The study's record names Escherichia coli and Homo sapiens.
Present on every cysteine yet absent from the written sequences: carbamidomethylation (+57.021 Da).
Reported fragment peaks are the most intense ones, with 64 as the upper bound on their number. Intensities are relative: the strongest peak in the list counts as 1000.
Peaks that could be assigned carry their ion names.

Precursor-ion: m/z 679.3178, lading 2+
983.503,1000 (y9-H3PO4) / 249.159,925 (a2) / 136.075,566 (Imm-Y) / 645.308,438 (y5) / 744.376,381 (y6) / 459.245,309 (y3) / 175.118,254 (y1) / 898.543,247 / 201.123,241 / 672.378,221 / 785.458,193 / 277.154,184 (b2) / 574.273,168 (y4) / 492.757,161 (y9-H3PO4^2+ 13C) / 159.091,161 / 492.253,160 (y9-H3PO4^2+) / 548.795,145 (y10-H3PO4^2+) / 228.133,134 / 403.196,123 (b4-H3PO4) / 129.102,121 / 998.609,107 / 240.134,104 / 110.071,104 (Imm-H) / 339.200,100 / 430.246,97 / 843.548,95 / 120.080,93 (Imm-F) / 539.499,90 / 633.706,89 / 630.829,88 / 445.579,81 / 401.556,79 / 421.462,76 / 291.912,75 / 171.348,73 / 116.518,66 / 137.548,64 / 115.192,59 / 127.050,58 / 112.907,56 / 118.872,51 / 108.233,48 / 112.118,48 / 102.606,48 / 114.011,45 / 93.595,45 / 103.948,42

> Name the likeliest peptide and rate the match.
YIGS(ph)LVADFHR - near certain, 99%

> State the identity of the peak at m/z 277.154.
The ion observed at m/z 277.154 is b2. It represents the first 2 residues (YI), charge 1+.

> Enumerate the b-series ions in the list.
b2.

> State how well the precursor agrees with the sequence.
The calculated m/z comes out at 679.3187, for an error of -1.3 ppm.